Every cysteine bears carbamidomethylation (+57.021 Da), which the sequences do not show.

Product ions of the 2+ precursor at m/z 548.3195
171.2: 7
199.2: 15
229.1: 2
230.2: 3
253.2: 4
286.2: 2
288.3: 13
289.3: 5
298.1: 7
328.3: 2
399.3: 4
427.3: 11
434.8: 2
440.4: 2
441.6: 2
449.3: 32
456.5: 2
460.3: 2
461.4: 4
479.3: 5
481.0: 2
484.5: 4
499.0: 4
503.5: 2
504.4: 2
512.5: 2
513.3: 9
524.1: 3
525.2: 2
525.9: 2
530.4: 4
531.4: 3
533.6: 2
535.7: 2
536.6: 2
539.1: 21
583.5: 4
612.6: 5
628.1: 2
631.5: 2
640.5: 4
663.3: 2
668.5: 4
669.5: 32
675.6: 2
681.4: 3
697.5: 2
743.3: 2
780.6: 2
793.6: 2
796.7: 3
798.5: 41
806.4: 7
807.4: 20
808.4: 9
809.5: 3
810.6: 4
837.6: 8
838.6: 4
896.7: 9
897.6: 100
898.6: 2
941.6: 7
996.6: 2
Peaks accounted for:
513.3,y4
612.6,y5 +V
669.5,y6 +G
798.5,y7 +E
897.6,y8 +V
449.3,y8^2+
499.0,y9^2+ +V
199.2,b2 +VV
427.3,b4 +VE
484.5,b5 +G
583.5,b6 +V
810.6,b8 +NI
941.6,b9 +M
171.2,a2
539.1,precursor-H2O^2+
898.6,y8 isotope
Leading candidate: VVVEGVNIMK[Label:13C(6)15N(2)]
Chance of being right: 99%
PTMs: a heavy SILAC label on K10; Molecular formula: C42[13C]6H86N10[15N]2O14S; Error: -0.4 ppm; Explained intensity: 63%; Backbone bonds with an ion: 8 of 9; Taxon: Staphylococcus aureus; Measured neutral mass: 1094.624 Da; Order not shown by the fragments: N7-I8

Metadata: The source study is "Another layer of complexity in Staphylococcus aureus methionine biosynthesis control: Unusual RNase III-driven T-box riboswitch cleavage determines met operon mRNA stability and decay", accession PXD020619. Species: Staphylococcus aureus subsp. aureus str. Newman. Proteins were proteolysed with trypsin. Fragmentation by CID. MS2 resolution: low (0.5 m/z tolerance).